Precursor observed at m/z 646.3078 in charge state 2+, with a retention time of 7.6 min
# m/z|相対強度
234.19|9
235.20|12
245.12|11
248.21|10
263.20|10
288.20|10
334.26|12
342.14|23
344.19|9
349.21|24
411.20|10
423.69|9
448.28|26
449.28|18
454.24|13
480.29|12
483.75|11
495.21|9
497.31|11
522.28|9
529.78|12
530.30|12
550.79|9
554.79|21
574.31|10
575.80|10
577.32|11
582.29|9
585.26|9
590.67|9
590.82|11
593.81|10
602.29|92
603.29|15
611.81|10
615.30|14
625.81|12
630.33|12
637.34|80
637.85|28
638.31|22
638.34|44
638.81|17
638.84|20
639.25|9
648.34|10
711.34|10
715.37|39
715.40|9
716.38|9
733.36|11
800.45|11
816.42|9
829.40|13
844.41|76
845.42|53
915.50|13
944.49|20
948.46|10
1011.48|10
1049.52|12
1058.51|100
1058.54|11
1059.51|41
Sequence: SRDNEIEVDSK
Assignment confidence: high, 99%
Other possibilities: none
Modified residues: none
Calculated mass: 1290.6052 Da
Error: -3.2 ppm
Intensity explained: 46%
Bond coverage: 5 of 10
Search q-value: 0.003
Observed mass: 1290.601 Da
Peptide ends: one end was not made by the enzyme
Fragment annotation:
| m/z | ion |
|---|---|
| 234.19 | y2 |
| 342.14 | b3-17 |
| 349.21 | y3 |
| 448.28 | y4 |
| 577.32 | y5 |
| 585.26 | b5-17 |
| 602.29 | b5 |
| 603.29 | b5 iso1 |
| 637.34 | precursor-18^2 |
| 715.37 | b6 |
| 844.41 | b7 |
| 845.42 | b7 iso1 |
| 915.50 | y8-18 or a8 |
| 1058.51 | b9 |

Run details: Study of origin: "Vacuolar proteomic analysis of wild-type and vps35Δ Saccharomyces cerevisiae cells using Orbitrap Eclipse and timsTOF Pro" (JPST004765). Species of origin: Saccharomyces cerevisiae. The sample: strain: BY4741; material: isolated vacuoles; genotype: vps35 deletion; time: stationary phase. enzyme=trypsin. Fragment tolerance: 0.5 m/z.